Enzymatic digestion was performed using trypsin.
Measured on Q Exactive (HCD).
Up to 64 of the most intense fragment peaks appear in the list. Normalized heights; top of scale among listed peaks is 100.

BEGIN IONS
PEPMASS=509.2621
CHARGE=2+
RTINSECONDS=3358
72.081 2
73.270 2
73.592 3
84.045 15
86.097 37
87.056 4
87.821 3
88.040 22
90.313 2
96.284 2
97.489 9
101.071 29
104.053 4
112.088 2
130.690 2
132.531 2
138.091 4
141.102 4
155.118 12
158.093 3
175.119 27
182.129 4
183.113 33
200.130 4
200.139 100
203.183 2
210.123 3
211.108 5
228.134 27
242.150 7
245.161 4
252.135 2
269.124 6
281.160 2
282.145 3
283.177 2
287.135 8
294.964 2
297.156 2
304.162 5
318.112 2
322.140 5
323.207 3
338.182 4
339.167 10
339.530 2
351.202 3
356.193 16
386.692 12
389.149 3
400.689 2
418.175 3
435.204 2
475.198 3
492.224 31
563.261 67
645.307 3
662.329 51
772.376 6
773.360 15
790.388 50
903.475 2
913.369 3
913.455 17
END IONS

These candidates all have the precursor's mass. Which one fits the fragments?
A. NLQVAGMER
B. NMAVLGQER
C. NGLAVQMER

Answer: A

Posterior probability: 99%
Peak annotations: 175.119 is y(1) +R, 304.162 is y(2) +E, 435.204 is y(3) +M, 492.224 is y(4) +G, 563.261 is y(5) +A, 662.329 is y(6) +V, 790.388 is y(7) +Q, 903.475 is y(8) +L, 228.134 is b(2) +NL, 356.193 is b(3) +Q, 158.093 is y(1)-NH3, 287.135 is y(2)-NH3, 418.175 is y(3)-NH3, 475.198 is y(4)-NH3, 645.307 is y(6)-NH3, 772.376 is y(7)-H2O, 773.360 is y(7)-NH3, 386.692 is y(7)-H2O++, 210.123 is b(2)-H2O, 211.108 is b(2)-NH3, 338.182 is b(3)-H2O, 339.167 is b(3)-NH3, 87.056 is a(1), 200.139 is a(2), 242.150 is int LQ, 318.112 is int GME, 389.149 is int AGME, 72.081 is imm(V), 84.045 is imm(E-H2O), 86.097 is imm(L/I), 101.071 is imm(Q), 104.053 is imm(M), 112.088 is imm(R-NH3)